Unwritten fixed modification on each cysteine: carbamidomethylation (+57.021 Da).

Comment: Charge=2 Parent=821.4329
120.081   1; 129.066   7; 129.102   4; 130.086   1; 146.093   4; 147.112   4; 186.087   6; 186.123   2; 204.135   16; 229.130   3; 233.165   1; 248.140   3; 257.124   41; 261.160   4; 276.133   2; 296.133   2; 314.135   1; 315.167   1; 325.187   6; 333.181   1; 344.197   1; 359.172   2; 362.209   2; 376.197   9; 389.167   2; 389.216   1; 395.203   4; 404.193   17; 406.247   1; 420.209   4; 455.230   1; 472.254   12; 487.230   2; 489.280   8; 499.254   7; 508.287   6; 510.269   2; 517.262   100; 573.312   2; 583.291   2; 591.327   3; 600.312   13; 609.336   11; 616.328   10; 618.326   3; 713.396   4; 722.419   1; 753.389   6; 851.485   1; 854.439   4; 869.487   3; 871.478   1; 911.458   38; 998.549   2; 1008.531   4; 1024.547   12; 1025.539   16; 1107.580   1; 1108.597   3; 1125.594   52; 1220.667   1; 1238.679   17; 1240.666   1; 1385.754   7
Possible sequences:
1. AGQFLTIGTHVPSEGK (prob. 0.99)
Mods: none; Calculated mass: 1640.8522 Da; Share of listed intensity explained: 71%; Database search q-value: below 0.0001; Source protein: Putative FAD/NAD(P)-binding oxidoreductase (NVIE_007970, A0A060HP89); Protein's organism: Nitrososphaera viennensis; Order not fixed by the main ion series: A1-G2, L5-T6
Assigned peaks: [(120.081, "immonium F"), (129.066, "b2"), (129.102, "y1-H2O"), (130.086, "y1-NH3"), (147.112, "y1"), (186.087, "internal-GQ"), (186.123, "y2-H2O"), (204.135, "y2"), (229.130, "a3"), (233.165, "internal-FL-CO"), (248.140, "internal-QF-CO"), (257.124, "b3"), (261.160, "internal-FL"), (276.133, "internal-QF"), (296.133, "internal-GTH"), (314.135, "internal-PSE"), (315.167, "y3-H2O"), (333.181, "y3"), (344.197, "internal-FLT-H2O"), (362.209, "internal-FLT"), (376.197, "a4"), (389.216, "internal-QFL"), (395.203, "internal-GTHV"), (404.193, "b4"), (420.209, "y4"), (499.254, "y5-H2O"), (517.262, "y5"), (600.312, "b6-H2O"), (616.328, "y6"), (618.326, "b6"), (713.396, "b7-H2O"), (753.389, "y7"), (854.439, "y8"), (911.458, "y9"), (1008.531, "b10-H2O"), (1024.547, "y10"), (1220.667, "y12-H2O"), (1238.679, "y12"), (1385.754, "y13")]

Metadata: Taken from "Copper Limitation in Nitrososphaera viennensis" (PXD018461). Taxon: Nitrososphaera viennensis EN76. Conditions of this sample: strain: EN76; material: cells; treatment: copper limitation (TETA chelator); time: 13 days; extract: TRIzol protein extract. For digestion, trypsin was used. Instrument of acquisition: Q Exactive Plus. Fragment m/z values are singly charged equivalents where a charge could be assigned, and as recorded otherwise.